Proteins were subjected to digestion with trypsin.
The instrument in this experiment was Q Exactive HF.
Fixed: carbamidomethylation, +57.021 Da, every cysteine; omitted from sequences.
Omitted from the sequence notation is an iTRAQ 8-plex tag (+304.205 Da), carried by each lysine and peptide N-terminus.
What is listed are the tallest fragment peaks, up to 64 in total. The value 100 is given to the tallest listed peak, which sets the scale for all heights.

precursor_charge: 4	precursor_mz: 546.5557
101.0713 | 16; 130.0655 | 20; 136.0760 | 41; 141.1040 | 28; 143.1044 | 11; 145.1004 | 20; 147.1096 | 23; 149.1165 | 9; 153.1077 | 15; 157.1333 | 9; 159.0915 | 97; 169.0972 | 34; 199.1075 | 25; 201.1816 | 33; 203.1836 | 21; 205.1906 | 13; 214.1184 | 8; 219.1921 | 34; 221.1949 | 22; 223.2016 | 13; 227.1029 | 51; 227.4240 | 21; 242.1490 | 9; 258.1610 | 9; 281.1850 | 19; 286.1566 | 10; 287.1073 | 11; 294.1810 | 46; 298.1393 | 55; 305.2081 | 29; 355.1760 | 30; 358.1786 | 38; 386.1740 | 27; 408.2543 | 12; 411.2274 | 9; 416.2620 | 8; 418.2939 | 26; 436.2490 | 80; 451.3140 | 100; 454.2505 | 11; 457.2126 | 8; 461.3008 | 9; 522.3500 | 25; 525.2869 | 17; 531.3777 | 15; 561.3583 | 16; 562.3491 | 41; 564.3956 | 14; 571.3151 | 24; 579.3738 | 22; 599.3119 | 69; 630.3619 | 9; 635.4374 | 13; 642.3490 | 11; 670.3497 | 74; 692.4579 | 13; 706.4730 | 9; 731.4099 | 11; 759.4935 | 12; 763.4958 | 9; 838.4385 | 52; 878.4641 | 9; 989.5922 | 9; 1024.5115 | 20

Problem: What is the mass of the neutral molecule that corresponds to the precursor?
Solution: The value is 2182.194 Da, the product of (m/z − 1.00728) and 4.

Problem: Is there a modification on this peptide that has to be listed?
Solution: No modifications to list.

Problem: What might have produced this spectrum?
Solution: MYAPAWVAPEALQK
How sure: 0.99

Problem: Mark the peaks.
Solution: [(101.0713, "Imm-Q"), (136.0760, "Imm-Y"), (159.0915, "Imm-W"), (169.0972, "internal AP"), (199.1075, "internal PE-CO"), (227.1029, "internal PE"), (242.1490, "internal LQ"), (298.1393, "internal APE"), (305.2081, "whole tag"), (355.1760, "internal PAW"), (408.2543, "a1"), (436.2490, "b1"), (451.3140, "y1"), (562.3491, "y2-NH3"), (571.3151, "a2"), (579.3738, "y2"), (599.3119, "b2"), (642.3490, "a3"), (670.3497, "b3"), (692.4579, "y3"), (763.4958, "y4"), (838.4385, "b5"), (989.5922, "y6"), (1024.5115, "b6")]